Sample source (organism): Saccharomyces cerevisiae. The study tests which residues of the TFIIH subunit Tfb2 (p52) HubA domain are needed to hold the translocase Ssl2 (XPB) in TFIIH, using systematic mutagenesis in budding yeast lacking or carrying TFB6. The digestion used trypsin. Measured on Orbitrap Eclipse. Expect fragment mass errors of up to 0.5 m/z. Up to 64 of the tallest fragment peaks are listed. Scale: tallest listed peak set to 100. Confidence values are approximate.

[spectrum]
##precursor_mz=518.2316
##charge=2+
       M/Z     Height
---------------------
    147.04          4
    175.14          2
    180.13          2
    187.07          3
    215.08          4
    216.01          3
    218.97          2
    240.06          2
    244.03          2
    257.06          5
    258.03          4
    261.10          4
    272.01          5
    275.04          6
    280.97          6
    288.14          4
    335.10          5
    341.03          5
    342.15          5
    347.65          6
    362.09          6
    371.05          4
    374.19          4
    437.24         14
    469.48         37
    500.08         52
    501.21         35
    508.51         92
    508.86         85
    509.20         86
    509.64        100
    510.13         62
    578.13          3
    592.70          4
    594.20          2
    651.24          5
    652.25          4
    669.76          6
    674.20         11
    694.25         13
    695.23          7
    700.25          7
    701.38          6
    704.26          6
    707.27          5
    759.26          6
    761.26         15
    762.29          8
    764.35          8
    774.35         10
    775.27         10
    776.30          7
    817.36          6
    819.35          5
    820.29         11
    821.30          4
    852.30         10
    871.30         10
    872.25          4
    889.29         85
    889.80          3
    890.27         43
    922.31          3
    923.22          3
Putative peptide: IM(ox)EHFSQQ (98%)
Mods: oxidation on M2
Molecular formula: C44H66N12O15S
Theoretical neutral mass: 1034.4491 Da
Precursor mass error: -0.5 ppm
Bond coverage: 5 of 7
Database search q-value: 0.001
From protein: Small ribosomal subunit protein eS12 (RPS12, P48589)
Residues: 136-143
Observed mass: 1034.449 Da
Termini: one end was not made by the enzyme
Fragment ions:
147.04 → y_1
257.06 → y_2-H2O
261.10 → b_2
275.04 → y_2
509.64 → precursor-H2O++
674.20 → b_5
761.26 → b_6
762.29 → b_6 13C
775.27 → y_6
871.30 → b_7-H2O
889.29 → b_7
922.31 → y_7